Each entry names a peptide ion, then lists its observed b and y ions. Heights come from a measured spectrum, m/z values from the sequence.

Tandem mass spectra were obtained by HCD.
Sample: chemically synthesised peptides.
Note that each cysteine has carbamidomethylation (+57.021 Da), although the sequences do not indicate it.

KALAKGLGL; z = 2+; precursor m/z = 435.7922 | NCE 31
132.102	19	y1
189.123	42	y2
200.139	52	b2
302.207	4	y3
313.223	19	b3
341.734	2	b7 2+
359.229	2	y4
370.245	25	b8 2+
384.261	19	b4
487.324	54	y5
512.355	12	b5
558.361	60	y6
569.377	10	b6
671.445	92	y7
682.461	10	b7
739.482	4	b8
742.482	100	y8

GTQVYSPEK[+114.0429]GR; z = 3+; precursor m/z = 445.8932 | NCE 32
159.076	15	b2
175.119	21	y1
232.140	16	y2
287.135	9	b3
350.690	97	y5 2+
386.203	6	b4
394.206	16	y6 2+
474.278	39	y3
475.738	3	y7 2+
603.321	34	y4
700.374	100	y5
787.406	53	y6
950.469	39	y7
1049.537	2	y8

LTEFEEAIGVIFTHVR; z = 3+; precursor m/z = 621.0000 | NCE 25
175.119	4	y1
215.139	36	b2
274.187	3	y2
330.185	1	y5 2+
344.182	7	b3
386.727	6	y6 2+
411.246	6	y3
436.261	3	y7 2+
464.772	14	y8 2+
491.250	4	b4
512.294	11	y4
521.314	8	y9 2+
556.832	10	y10 2+
659.362	21	y5
685.875	24	y12 2+
749.335	1	b6
759.409	61	y13 2+
772.446	21	y6
820.372	7	b7
823.930	100	y14 2+
871.515	5	y7
874.454	45	y15 2+
928.536	31	y8
990.478	4	b9
1041.620	6	y9
1089.546	3	b10
1112.657	4	y10
1241.700	2	y11

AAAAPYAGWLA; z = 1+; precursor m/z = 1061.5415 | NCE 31
143.081	6	b2
203.139	9	y2
214.119	61	b3
285.156	42	b4
382.208	18	b5
446.240	17	y4
517.277	41	y5
545.272	92	b6
616.309	33	b7
673.330	34	b8
777.393	100	y7
859.410	52	b9
972.494	23	b10

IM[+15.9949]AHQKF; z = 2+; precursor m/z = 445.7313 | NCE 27
166.086	100	y1
261.127	34	b2
294.181	26	y2
363.192	41	b6 2+
389.189	47	y6 2+
559.299	27	y4
597.281	20	b5
630.336	59	y5
777.371	53	y6

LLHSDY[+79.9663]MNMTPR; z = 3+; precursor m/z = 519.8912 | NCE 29
136.589	4	y2 2+
175.119	17	y1
227.175	9	b2
252.634	2	y4 2+
272.172	81	y2
309.655	1	y5 2+
364.234	15	b3
373.219	62	y3
405.165	18	b6 2+
451.266	5	b4
504.260	66	y4
527.707	7	b8 2+
566.293	25	b5
593.227	3	b9 2+
618.303	57	y5
666.249	2	y10 2+
722.791	2	y11 2+
749.343	4	y6
809.323	100	b6
940.363	22	b7
1054.406	20	b8